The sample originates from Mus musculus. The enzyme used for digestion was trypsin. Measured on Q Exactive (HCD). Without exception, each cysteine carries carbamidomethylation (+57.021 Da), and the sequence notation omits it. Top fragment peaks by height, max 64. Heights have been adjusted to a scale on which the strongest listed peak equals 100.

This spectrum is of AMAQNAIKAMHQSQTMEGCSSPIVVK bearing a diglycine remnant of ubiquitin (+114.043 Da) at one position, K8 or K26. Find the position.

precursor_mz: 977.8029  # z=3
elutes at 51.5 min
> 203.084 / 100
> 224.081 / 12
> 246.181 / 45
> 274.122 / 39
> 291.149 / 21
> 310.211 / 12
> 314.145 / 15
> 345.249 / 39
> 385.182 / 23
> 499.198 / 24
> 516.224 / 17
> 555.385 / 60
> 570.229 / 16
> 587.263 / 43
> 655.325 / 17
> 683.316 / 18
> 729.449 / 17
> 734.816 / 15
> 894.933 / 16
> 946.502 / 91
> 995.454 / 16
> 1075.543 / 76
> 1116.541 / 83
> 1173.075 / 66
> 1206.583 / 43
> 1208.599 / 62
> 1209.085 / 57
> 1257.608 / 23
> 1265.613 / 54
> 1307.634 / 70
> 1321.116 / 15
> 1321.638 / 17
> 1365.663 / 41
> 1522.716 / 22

Modification site K8, peptide AMAQNAIK(gg)AMHQSQTMEGCSSPIVVK. K8 fits y9 at 946.502, y10 at 1075.543 and y12 at 1307.634; the alternative, K26, fails to.

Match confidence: high, 99%
Assigned peaks: [(203.084, "b2"), (246.181, "y2"), (274.122, "b3"), (310.211, "PIV internal"), (314.145, "AQN internal"), (345.249, "y3"), (385.182, "AQNA internal"), (499.198, "b5-NH3"), (516.224, "b5"), (555.385, "y5"), (570.229, "b6-NH3"), (587.263, "b6"), (683.316, "b7-NH3"), (729.449, "y7"), (946.502, "y9"), (995.454, "y18++"), (1075.543, "y10"), (1116.541, "y19++"), (1173.075, "y20++"), (1206.583, "y11"), (1208.599, "y21++"), (1265.613, "y22++"), (1307.634, "y12"), (1321.116, "y23-NH3++"), (1522.716, "y14")]